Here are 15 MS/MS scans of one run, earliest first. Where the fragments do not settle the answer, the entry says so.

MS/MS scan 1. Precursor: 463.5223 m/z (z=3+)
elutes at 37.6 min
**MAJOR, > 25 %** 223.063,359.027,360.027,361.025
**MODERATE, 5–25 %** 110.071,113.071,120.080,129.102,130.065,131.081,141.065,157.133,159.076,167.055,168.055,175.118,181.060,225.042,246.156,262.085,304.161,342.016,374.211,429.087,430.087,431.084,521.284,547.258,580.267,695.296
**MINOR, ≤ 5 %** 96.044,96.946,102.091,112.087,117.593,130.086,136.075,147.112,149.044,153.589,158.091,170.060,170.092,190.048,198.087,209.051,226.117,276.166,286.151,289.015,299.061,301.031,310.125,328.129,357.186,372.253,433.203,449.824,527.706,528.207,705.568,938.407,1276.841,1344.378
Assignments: -
Hits: unidentified

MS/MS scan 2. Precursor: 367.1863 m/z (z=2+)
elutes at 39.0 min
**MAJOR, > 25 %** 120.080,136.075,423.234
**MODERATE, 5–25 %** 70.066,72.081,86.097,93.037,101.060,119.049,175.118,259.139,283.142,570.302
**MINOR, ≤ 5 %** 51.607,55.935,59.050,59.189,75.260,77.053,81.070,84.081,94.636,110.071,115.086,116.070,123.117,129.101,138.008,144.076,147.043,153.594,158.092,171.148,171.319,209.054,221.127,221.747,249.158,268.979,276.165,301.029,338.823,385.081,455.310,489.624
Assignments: -
Hits: not identified

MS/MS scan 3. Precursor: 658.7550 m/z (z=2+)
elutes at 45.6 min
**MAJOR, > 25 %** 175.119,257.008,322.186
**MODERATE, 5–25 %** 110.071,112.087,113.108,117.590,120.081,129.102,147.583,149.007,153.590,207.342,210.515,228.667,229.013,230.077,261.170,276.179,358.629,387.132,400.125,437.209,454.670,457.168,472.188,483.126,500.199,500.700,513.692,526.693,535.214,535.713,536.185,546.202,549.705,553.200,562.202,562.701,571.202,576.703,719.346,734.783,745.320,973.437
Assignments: -
Hits: no confident match

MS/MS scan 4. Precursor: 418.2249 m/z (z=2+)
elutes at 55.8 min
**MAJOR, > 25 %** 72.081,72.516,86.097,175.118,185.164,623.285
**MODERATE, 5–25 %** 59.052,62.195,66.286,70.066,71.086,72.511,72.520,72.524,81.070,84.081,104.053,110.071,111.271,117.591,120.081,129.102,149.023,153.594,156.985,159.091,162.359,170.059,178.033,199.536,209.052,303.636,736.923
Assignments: y1 = 175.118, imm(K-NH3) = 84.081, imm(M) = 104.053
Hits:
1. KAASTMAR	30%

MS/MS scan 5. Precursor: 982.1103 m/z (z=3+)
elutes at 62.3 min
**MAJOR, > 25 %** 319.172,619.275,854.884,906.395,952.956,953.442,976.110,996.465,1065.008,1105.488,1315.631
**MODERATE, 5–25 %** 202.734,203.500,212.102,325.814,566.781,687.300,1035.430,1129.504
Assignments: -
Hits: no confident match

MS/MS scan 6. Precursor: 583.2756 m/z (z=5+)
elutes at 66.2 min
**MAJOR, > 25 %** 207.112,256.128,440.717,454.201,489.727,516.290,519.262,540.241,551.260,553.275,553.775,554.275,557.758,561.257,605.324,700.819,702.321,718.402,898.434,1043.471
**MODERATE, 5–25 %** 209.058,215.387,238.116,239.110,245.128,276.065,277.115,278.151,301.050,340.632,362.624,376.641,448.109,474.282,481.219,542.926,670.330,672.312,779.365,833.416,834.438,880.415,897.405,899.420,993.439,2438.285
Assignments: -
Hits: unassigned

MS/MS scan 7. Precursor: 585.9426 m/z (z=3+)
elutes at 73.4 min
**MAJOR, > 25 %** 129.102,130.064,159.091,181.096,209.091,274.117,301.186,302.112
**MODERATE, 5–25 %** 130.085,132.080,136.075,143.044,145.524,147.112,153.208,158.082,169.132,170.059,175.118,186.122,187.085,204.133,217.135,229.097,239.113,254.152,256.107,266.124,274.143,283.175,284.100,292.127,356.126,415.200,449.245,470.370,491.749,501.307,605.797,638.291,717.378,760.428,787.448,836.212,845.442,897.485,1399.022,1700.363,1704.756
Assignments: -
Hits: no reliable match

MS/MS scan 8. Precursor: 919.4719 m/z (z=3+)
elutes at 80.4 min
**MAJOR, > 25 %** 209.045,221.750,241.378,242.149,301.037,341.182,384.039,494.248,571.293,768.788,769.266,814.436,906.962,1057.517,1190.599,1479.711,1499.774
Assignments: -
Hits: no confident match

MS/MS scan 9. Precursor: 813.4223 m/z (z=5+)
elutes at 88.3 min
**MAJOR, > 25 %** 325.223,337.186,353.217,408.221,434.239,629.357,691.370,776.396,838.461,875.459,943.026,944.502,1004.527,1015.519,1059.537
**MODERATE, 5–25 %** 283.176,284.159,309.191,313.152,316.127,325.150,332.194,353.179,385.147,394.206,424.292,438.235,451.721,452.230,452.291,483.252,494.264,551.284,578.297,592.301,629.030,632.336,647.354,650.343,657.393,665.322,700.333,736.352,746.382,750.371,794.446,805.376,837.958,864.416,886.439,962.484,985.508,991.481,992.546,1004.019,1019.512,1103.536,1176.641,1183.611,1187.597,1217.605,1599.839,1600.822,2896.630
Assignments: -
Hits: none found

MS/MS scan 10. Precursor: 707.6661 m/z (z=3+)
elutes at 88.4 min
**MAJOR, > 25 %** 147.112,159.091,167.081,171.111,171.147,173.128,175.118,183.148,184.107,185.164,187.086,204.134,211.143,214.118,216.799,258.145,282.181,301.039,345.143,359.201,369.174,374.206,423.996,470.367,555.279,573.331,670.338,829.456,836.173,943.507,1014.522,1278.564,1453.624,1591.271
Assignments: -
Hits: unidentified

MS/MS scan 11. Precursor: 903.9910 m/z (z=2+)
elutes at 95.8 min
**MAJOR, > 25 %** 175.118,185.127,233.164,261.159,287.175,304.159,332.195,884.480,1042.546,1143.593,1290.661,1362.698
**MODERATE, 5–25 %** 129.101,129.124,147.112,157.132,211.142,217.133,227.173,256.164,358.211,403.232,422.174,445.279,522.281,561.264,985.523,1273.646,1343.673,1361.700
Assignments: y1 = 175.118, y2 = 304.159, y5 = 561.264, y8 = 884.480, y9 = 985.523, y10 = 1042.546, y11 = 1143.593, y12 = 1290.661, y13 = 1361.700, b2 = 185.127, b3 = 332.195, b4 = 445.279, y12-NH3 = 1273.646, a2 = 157.132, PL internal = 211.142, LI internal = 227.173, LF-CO internal = 233.164, LF internal = 261.159, y13 isotope = 1362.698
Hits:
1. ALFLAFTGTPLIAGEER picked at isotope +1	90%
Chemical formula: C84H132N20O24
Share of listed intensity explained: 81%

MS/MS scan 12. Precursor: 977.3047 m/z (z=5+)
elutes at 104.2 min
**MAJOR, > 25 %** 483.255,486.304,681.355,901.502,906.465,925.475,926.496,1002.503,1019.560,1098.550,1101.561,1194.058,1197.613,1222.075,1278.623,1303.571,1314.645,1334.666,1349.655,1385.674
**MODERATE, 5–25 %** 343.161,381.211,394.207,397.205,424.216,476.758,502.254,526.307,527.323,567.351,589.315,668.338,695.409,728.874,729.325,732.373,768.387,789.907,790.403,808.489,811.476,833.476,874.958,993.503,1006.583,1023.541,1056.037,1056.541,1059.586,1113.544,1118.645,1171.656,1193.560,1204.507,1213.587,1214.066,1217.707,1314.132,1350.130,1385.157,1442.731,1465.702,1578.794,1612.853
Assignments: -
Hits: no confident match

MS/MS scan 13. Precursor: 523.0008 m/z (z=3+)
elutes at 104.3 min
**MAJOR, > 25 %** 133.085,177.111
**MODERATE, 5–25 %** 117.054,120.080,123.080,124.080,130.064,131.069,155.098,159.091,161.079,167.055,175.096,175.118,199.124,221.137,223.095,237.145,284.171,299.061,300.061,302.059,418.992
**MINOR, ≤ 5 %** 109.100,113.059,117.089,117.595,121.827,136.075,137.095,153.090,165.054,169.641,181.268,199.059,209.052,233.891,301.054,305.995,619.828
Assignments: -
Hits: unidentified

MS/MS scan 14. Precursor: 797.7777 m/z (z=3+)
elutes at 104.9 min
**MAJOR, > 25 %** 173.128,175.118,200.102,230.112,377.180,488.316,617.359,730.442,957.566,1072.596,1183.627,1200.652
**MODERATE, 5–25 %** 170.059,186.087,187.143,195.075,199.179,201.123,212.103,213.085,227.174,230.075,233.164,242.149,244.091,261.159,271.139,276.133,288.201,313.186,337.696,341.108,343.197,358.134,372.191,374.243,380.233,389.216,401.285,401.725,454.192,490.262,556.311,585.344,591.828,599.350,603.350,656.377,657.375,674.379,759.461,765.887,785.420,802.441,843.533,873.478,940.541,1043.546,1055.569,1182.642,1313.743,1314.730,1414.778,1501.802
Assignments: -
Hits: no reliable match

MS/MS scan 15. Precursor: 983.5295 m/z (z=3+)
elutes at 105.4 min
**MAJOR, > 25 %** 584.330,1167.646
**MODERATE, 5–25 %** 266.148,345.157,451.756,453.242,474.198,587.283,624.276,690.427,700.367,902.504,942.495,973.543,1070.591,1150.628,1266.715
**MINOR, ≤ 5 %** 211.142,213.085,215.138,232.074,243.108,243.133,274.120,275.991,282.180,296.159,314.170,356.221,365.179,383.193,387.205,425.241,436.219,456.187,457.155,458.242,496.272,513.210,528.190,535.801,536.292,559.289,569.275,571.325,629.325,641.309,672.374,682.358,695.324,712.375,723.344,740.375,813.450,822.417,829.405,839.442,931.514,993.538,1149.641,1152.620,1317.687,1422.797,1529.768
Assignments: -
Hits: none found

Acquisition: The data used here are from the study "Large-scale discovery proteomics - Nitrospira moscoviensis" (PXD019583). The sample was obtained from Nitrospira moscoviensis. Sample conditions: run type: fraction series; strain: M-1; genome: NZ_CP011801.1; material: cells; medium: NOB mineral salts medium with nitrite; setting: membrane bioreactor, steady state; extract: soluble protein fraction, high pH reversed-phase fractionated; fraction: high pH fraction 8. Enzymatic digestion was performed using trypsin. The data come from Q Exactive.